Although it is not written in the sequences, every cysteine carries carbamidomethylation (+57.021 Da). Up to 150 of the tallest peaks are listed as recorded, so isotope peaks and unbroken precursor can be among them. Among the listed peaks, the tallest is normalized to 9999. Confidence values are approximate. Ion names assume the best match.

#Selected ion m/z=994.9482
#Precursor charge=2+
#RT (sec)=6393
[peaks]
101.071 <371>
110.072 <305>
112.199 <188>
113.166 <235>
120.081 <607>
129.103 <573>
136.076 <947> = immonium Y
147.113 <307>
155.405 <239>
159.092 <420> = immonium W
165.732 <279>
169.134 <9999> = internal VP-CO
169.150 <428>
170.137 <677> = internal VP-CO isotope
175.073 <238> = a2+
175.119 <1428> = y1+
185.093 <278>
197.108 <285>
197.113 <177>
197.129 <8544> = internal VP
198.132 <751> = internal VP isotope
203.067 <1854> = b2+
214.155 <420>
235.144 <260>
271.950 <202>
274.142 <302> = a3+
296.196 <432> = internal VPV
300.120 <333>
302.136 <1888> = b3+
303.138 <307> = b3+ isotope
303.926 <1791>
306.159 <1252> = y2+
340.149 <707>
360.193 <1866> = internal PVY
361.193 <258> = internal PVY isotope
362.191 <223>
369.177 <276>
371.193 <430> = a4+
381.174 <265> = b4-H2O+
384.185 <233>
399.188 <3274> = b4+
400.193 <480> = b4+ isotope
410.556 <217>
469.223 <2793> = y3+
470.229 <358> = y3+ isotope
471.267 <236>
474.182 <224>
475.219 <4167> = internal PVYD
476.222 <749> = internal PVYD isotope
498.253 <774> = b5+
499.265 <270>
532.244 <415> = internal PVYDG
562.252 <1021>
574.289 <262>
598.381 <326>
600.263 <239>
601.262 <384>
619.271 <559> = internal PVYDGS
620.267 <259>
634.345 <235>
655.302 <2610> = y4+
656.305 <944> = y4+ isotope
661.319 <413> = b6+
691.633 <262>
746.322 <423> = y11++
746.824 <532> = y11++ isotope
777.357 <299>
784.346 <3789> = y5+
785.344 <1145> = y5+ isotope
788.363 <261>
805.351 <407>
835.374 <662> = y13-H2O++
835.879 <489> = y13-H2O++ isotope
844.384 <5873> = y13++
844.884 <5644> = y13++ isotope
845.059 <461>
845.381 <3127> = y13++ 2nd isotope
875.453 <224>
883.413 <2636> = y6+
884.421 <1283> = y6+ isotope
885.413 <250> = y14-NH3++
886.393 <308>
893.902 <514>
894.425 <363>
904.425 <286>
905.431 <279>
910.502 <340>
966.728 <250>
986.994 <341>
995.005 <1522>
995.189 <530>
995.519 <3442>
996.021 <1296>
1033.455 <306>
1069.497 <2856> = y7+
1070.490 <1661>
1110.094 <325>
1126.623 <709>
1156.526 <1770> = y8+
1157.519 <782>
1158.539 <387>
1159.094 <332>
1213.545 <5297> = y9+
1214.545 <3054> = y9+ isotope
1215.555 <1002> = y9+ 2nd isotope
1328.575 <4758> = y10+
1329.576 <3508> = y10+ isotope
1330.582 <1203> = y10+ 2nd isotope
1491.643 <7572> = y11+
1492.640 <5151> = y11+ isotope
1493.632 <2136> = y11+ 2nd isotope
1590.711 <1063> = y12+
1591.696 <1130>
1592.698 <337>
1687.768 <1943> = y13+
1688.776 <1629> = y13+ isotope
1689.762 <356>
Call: SDVPVYDGSWVEWYMR (99%)
Monoisotopic mass: 1987.8774 Da; Error: +2.2 ppm; Share of listed intensity explained: 80%; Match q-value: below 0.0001; Taxon: Mus musculus; Order not shown by the fragments: S1-D2

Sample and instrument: The origin of the sample is Mus musculus. Experimental condition: genotype: wild type; health: healthy. Protein cleavage by trypsin. For these measurements the instrument was Q Exactive HF-X and fragmentation was done by HCD.